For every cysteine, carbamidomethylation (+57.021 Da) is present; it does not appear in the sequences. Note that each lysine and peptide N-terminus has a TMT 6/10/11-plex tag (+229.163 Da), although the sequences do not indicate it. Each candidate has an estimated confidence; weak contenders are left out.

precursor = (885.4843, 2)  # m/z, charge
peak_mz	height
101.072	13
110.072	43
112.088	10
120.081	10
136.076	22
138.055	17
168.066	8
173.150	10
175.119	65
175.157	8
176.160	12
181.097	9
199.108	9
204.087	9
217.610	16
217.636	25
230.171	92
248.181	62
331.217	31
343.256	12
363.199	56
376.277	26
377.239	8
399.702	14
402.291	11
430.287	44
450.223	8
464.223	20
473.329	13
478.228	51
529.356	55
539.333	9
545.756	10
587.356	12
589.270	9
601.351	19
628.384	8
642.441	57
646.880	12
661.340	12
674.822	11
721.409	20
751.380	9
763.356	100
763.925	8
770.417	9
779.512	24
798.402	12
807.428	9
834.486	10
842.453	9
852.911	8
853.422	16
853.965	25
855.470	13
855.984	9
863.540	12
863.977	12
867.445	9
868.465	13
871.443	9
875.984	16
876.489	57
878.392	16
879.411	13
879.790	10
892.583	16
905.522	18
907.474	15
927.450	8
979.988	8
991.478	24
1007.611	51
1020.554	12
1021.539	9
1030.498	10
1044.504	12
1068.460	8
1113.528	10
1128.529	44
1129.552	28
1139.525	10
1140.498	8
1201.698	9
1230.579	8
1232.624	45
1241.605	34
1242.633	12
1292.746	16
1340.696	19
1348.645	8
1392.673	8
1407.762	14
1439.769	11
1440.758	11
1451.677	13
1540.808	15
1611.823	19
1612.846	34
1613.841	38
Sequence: TVVLHIDGLDDTSR 99%
Theoretical neutral mass: 1768.9522 Da | Error: +1.0 ppm | Bonds covered: 10 of 13 | Taxon: Rattus norvegicus | Order not fixed by the main ion series: G8-D10, T12-S13
Fragment annotation:
mz,ion
110.072,immonium H
112.088,immonium R-NH3
175.119,y1
230.171,whole tag
331.217,b1
363.199,y3
402.291,a2
430.287,b2
478.228,y4
529.356,b3
642.441,b4
646.880,b10++
763.356,y7
779.512,b5
876.489,precursor-H2O++
878.392,y8
892.583,b6
991.478,y9
1007.611,b7
1128.529,y10
1241.605,y11
1292.746,b10
1340.696,y12
1407.762,b11
1439.769,y13

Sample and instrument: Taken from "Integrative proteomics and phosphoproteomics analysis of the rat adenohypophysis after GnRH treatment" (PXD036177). Biological source: Rattus norvegicus. Experimental condition: material: adenohypophysis; multiplexed conditions: negative control and GnRH (gonadorelin) treated. Protease: trypsin. Spectra were recorded on Q Exactive HF using HCD fragmentation.